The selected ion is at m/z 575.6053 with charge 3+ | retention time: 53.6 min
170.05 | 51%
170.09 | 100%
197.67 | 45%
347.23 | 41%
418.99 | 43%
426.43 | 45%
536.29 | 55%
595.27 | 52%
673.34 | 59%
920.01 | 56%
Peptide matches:
1) NMYKEGDLTHFNQK, 0.60
What each peak is:
536.29,y4
595.27,b10++
673.34,y5

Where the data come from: The sample was taken from Mus musculus. Proteolysis was carried out with trypsin. Acquisition: HCD on Orbitrap Exploris 480.